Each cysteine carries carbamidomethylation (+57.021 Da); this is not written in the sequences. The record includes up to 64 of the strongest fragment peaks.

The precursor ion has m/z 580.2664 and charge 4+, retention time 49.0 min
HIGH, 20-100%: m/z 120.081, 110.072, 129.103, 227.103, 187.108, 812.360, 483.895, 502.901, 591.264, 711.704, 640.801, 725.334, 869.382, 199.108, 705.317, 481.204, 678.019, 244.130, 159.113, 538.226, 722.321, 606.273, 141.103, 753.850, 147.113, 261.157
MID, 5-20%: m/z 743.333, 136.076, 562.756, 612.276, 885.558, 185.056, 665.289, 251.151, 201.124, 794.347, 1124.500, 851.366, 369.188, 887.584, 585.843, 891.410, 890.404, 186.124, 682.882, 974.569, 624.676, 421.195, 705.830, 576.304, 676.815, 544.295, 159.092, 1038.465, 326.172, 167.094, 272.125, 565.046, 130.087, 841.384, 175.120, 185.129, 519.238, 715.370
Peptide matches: unknown
Observed mass: 2317.036 Da

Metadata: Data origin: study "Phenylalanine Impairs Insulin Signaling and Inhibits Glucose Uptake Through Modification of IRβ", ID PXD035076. The sample analysed here came from Homo sapiens. The proteins were cleaved with trypsin. Note that the data were acquired on Orbitrap Fusion Lumos with HCD fragmentation.